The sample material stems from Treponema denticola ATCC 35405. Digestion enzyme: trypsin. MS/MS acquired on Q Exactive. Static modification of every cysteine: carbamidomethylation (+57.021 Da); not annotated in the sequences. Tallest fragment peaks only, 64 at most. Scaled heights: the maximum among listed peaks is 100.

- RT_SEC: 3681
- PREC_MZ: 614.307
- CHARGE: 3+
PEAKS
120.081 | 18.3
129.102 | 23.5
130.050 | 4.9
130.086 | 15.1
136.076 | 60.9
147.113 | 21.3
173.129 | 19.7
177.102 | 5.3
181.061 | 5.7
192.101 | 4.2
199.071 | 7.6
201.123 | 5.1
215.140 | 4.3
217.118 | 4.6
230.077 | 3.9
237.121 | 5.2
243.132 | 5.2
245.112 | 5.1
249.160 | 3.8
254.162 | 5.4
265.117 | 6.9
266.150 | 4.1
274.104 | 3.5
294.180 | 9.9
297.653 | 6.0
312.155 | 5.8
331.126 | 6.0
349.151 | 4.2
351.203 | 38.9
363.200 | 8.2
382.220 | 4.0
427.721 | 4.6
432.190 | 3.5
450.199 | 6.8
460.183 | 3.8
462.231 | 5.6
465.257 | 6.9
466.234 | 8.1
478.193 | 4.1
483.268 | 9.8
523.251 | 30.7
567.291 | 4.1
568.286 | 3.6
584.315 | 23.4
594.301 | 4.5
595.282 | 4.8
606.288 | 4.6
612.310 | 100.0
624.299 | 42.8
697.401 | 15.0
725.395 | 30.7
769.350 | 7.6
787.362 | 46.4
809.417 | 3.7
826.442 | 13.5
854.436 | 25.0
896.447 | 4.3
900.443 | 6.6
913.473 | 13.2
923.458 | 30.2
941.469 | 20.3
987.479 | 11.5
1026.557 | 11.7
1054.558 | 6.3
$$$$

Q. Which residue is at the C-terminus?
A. Lysine, i.e. K.

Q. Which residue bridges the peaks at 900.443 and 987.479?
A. Gap of 87.036 observed, consistent with residue mass 87.032 for serine (S).

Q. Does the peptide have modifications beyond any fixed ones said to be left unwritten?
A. No, none.

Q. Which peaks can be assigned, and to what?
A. imm(F) = 120.081 | y1-H2O = 129.102 | y1-NH3 = 130.086 | imm(Y) = 136.076 | y1 = 147.113 | int SL-CO = 173.129 | int SL = 201.123 | int EL-CO = 215.140 | int GDG = 230.077 | int YT-CO = 237.121 | int EL = 243.132 | b2 = 254.162 | int YT = 265.117 | int TGD = 274.104 | y2 = 294.180 | b6-H2O 2+ = 297.653 | int TGDG = 331.126 | y3 = 351.203 | b7 2+ = 363.200 | b4 = 382.220 | b8 2+ = 427.721 | b9-H2O 2+ = 462.231 | b5-H2O = 465.257 | y4 = 466.234 | b5 = 483.268 | y5 = 523.251 | a6 = 584.315 | b6-H2O = 594.301 | b6-NH3 = 595.282 | y6-H2O = 606.288 | b6 = 612.310 | y6 = 624.299 | a7 = 697.401 | b7 = 725.395 | y7-H2O = 769.350 | y7 = 787.362 | a8 = 826.442 | b8 = 854.436 | y8 = 900.443 | a9 = 913.473 | b9-H2O = 923.458 | b9 = 941.469 | y9 = 987.479 | a10 = 1026.557 | b10 = 1054.558

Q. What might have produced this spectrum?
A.
- RPAGTELESLYTGDGFK - near certain, 99%

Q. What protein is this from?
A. TldD/PmbA family protein (TDE_1292, Q73N63), residues 283 to 299.